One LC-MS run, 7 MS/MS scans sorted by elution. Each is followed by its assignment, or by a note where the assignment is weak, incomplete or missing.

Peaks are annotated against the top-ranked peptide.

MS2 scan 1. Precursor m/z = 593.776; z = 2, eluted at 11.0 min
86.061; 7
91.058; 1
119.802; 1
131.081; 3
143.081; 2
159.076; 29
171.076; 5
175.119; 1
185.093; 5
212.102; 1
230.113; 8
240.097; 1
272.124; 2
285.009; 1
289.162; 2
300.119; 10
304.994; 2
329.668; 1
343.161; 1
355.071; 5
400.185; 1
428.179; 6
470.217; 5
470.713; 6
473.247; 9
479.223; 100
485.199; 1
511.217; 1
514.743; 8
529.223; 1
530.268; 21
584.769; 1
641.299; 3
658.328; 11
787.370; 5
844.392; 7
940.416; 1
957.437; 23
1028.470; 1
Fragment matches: 175.119 y1 | 658.328 y6 | 329.668 y6^2 | 844.392 y8 | 1028.470 y10 | 514.743 y10^2 | 159.076 b2 | 343.161 b4 | 529.223 b6 | 641.299 y6-NH3 | 511.217 b6-H2O | 131.081 a2 | 584.769 prec-H2O^2
Proposed peptide: TGPSADHSTGTR - 65%; or another sequence or form - 35%
Observed mass: 1185.537 Da

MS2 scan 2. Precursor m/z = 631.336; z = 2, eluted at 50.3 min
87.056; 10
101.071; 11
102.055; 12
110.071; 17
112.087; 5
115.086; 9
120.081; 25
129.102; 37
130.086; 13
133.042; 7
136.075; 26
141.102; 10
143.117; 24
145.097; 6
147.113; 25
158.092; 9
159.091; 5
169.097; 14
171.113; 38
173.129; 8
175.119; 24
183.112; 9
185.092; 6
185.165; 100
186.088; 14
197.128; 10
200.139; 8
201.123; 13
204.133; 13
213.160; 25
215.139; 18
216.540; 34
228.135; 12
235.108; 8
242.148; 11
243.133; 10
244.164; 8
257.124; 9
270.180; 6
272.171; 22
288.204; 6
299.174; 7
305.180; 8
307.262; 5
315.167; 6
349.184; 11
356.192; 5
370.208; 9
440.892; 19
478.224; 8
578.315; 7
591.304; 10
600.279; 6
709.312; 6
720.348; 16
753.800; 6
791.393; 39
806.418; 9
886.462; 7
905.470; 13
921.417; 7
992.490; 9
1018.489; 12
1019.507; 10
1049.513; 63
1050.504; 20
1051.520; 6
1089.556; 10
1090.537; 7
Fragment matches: 175.119 y1 | 349.184 y3 | 478.224 y4 | 591.304 y5 | 720.348 y6 | 791.393 y7 | 1089.556 y10 | 171.113 b2 | 242.148 b3 | 356.192 b4 | 158.092 y1-NH3 | 886.462 y8-H2O | 143.117 a2 | 257.124 int. AAN | 370.208 int. AANL | 87.056 imm N | 102.055 imm E | 112.087 imm R-NH3
Proposed peptide: VAANLAEIESSR as its M+2 isotope - 99%
Calculated monoisotopic mass: 1258.6517 Da
Bond coverage: 9 of 11
Observed mass: 1260.657 Da (M+2 peak)

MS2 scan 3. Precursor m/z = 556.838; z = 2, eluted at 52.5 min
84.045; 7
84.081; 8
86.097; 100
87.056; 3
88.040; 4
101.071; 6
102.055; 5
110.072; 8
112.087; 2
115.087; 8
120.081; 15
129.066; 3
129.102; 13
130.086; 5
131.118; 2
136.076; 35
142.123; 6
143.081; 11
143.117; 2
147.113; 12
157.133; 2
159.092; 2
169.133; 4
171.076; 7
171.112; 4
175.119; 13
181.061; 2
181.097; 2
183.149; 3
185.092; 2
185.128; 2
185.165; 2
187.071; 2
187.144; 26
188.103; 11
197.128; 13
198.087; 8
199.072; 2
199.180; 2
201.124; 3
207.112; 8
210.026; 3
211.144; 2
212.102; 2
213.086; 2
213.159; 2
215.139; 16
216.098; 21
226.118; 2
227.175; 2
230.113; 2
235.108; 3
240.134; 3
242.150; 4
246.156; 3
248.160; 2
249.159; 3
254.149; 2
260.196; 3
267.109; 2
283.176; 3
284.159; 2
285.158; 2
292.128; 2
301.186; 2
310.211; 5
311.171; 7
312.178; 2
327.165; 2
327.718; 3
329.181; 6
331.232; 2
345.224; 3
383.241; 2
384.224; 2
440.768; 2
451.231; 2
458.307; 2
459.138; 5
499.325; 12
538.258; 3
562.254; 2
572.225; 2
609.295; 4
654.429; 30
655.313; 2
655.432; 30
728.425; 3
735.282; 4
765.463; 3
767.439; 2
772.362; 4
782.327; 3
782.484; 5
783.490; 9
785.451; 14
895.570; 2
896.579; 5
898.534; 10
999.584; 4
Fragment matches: 175.119 y1 | 246.156 y2 | 345.224 y3 | 458.307 y4 | 654.429 y6 | 327.718 y6^2 | 782.484 y7 | 895.570 y8 | 216.098 b2 | 329.181 b3 | 765.463 y7-NH3 | 198.087 b2-H2O | 199.072 b2-NH3 | 311.171 b3-H2O | 87.056 a1 | 188.103 a2 | 301.186 a3 | 310.211 int. PVI | 84.045 imm Q-NH3 | 86.097 imm L/I | 101.071 imm Q | 112.087 imm R-NH3 | 655.432 y6 13C | 783.490 y7 13C | 896.579 y8 13C
Proposed peptide: NTLQPVIVAR as its M+2 isotope - 99%
Calculated monoisotopic mass: 1109.6557 Da
Bond coverage: 7 of 9
Observed mass: 1111.661 Da (M+2 peak)

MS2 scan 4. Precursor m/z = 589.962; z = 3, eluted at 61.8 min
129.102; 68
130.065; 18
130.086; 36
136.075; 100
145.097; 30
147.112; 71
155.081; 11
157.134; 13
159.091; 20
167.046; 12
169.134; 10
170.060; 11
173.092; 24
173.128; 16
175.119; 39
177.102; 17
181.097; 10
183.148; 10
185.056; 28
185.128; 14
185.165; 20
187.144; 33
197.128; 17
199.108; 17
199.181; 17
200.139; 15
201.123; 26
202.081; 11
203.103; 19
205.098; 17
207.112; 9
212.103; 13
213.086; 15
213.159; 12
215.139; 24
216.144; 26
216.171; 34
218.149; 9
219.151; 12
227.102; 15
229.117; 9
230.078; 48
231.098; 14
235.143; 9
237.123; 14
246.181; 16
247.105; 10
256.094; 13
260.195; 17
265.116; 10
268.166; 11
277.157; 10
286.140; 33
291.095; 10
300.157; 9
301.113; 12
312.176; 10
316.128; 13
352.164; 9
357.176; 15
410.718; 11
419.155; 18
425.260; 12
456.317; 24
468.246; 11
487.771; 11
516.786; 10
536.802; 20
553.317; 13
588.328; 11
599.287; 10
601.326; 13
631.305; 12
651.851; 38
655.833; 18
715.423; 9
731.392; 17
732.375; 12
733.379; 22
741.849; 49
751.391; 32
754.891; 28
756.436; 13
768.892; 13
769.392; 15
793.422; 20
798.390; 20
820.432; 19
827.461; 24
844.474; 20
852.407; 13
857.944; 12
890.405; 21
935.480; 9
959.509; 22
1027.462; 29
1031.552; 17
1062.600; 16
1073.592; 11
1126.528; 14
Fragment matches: 147.112 y1 | 260.195 y2 | 731.392 y6 | 844.474 y7 | 959.509 y8 | 536.802 y9^2 | 601.326 y10^2 | 651.851 y11^2 | 733.379 y12^2 | 768.892 y13^2 | 230.078 b2 | 301.113 b3 | 129.102 y1-H2O | 130.086 y1-NH3 | 827.461 y7-NH3 | 202.081 a2 | 300.157 int. DLA | 136.075 imm Y | 769.392 y13^2 13C
Proposed peptide: DNAYTELDLADREIK as its M+2 isotope - 99%
Calculated monoisotopic mass: 1764.8530 Da
Bond coverage: 10 of 14
Observed mass: 1766.864 Da (M+2 peak)

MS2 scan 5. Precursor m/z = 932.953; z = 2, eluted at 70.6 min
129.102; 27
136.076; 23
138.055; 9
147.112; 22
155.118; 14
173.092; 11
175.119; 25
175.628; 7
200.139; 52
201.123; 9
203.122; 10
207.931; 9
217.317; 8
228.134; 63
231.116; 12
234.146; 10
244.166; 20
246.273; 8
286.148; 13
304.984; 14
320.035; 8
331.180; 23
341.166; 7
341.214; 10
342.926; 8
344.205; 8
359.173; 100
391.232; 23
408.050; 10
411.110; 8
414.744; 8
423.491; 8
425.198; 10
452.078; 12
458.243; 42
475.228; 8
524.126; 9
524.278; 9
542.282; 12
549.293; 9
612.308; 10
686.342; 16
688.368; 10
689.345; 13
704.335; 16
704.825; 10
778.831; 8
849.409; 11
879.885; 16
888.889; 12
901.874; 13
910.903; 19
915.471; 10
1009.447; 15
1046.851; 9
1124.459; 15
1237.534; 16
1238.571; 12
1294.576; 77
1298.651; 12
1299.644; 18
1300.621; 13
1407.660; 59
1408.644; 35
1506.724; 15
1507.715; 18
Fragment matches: nothing assigned
Proposed peptide: not identified
Observed mass: 1863.891 Da

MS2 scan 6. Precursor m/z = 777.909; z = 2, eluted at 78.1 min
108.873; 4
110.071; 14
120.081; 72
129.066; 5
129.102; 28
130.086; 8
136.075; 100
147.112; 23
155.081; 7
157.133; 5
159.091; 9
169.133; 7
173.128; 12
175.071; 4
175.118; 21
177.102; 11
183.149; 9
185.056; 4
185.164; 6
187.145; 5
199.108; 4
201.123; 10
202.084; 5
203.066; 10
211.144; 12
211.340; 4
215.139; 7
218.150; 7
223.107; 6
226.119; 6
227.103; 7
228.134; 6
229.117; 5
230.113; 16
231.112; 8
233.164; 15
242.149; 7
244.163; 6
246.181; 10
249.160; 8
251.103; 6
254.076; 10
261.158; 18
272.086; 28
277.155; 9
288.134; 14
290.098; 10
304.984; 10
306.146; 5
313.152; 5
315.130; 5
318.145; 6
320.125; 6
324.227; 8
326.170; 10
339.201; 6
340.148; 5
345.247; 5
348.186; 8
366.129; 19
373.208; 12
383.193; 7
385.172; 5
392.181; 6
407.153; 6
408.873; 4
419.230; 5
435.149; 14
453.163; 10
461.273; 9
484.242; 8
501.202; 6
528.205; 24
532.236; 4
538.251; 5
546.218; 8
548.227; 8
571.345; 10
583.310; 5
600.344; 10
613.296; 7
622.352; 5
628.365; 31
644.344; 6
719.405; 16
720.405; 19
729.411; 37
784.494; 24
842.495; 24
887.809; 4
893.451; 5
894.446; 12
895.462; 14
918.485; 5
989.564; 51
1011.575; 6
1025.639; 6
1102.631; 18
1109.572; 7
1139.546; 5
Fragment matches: nothing assigned
Proposed peptide: no reliable match
Observed mass: 1553.803 Da

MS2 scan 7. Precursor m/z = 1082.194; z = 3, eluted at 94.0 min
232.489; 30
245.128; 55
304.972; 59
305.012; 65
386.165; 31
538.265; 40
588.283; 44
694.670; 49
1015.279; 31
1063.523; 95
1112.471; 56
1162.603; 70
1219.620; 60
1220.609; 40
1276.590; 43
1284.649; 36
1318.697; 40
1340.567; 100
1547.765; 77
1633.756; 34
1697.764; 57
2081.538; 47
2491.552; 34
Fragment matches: 588.283 y4 | 1112.471 y8 | 1340.567 y10 | 1697.764 y13 | 538.265 b5 | 1063.523 b10 | 1162.603 b11 | 1219.620 b12 | 1318.697 b13 | 1547.765 b15 | 1276.590 y10-CH4SO | 245.128 int. PF | 386.165 int. GVND
Proposed peptide: ASLEHPEVTVVGVNDPFIDLDYM(+15.99)VYMFK - 90%
Calculated monoisotopic mass: 3243.5508 Da
Bond coverage: 9 of 27
Observed mass: 3243.560 Da

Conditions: Proteins were subjected to digestion with trypsin. Spectra were recorded on Q Exactive HF-X using HCD fragmentation.